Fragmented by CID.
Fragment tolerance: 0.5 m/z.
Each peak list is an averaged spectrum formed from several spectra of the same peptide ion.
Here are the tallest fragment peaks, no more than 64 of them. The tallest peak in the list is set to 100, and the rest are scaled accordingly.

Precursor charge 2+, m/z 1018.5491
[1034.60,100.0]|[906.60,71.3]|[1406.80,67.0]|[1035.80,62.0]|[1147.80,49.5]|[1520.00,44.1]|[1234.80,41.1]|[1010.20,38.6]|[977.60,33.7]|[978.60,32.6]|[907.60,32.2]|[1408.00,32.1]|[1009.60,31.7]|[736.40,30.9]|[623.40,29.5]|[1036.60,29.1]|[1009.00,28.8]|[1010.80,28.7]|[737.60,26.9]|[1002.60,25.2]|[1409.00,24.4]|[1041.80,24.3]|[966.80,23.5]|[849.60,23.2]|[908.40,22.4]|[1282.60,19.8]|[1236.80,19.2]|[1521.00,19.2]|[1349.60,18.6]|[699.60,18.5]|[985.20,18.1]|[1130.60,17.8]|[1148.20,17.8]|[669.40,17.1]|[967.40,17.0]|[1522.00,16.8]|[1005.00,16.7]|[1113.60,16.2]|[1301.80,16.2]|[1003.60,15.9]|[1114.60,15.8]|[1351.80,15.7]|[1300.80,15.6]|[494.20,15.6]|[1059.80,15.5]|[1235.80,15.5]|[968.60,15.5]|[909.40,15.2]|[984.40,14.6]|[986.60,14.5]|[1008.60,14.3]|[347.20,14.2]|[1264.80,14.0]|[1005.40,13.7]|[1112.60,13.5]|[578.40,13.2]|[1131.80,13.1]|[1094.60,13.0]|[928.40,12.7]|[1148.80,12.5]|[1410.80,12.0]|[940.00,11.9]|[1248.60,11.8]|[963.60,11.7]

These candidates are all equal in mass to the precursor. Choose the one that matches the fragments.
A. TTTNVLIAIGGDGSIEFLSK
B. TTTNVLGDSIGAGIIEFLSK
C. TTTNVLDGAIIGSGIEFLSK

Option: B; peptide: TTTNVLGDSIGAGIIEFLSK. Matched b and y fragment ions: 9 for A, 17 for B and 9 for C.

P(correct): 99%
Labelled peaks:
1034.60: y10
906.60: y8
1406.80: y14
1147.80: y11
1520.00: y15
1234.80: y12
977.60: y9
907.60: y8 isotope
1408.00: y14 isotope
1009.60: parent-H2O++
736.40: y6
623.40: y5
1002.60: b10
849.60: y7
1521.00: y15 isotope
1130.60: b12
669.40: b7-H2O
1113.60: b12-NH3
1003.60: b10 isotope
1300.80: b14
1235.80: y12 isotope
347.20: y3
1112.60: b12-H2O